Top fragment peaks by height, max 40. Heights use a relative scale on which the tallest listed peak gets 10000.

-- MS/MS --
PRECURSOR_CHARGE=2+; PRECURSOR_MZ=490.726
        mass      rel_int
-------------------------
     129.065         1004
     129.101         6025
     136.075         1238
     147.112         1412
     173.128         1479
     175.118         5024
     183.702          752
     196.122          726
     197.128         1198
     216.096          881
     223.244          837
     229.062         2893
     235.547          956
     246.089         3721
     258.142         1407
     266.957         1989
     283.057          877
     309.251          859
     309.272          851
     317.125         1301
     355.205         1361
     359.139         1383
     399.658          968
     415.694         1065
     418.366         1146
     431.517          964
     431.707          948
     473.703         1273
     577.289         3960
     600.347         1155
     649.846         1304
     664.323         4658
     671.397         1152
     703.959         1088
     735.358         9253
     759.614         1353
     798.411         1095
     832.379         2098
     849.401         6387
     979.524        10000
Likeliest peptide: MNASSDSLR [99%]
Modifications: none | Formula: C37H65N13O16S | Calculated monoisotopic mass: 979.4393 Da | Precursor neutral mass: 979.437 Da
Annotation: 175.12 -> y1; 577.29 -> y5; 664.32 -> y6; 735.36 -> y7; 849.40 -> y8; 246.09 -> b2; 317.13 -> b3; 832.38 -> y8-NH3; 229.06 -> b2-NH3

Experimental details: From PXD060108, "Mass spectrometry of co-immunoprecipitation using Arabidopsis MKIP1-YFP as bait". In terms of species, the sample is from Arabidopsis thaliana. Conditions of this sample: strain: Col-0; extract: anti-YFP co-immunoprecipitate. Protein cleavage by trypsin. Recorded on Q Exactive. Charge deconvolution was applied to those fragments whose charge was readable.